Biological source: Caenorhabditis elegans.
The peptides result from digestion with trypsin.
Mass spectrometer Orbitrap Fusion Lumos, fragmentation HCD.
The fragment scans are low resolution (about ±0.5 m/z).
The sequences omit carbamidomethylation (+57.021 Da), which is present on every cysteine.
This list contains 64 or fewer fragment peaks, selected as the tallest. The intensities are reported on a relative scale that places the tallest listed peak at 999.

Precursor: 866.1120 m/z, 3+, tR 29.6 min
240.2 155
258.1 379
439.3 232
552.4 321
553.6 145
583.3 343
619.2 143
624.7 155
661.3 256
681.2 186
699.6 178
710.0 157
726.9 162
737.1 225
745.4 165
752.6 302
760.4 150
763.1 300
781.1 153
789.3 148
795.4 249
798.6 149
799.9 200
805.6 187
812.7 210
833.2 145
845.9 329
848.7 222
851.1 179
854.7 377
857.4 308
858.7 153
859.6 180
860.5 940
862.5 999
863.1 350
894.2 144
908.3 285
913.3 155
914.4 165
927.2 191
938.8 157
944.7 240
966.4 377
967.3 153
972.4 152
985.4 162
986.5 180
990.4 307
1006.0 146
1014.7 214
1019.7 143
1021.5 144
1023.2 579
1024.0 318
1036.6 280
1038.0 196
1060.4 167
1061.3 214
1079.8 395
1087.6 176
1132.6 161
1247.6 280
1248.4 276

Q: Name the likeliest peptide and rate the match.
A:
1) [Gln->pyro-Glu]-QAQKINELQEALDAANSKNASLEK [confident, 99%]

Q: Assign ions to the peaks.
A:
439.3  b4
552.4  b5
553.6  b5 isotope
583.3  b10^2
624.7  y12^2
661.3  y6
681.2  y13^2
763.1  y21^3
781.1  y15^2
789.3  y7
795.4  b7
805.6  y22^3
966.4  y18^2
990.4  y9
1023.2  y19^2
1036.6  b9
1061.3  y10 or b20^2
1079.8  y20^2
1132.6  y11
1247.6  y12
1248.4  y12 isotope

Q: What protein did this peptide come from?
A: Myosin-4 (unc-54, P02566), residues 1402 to 1425.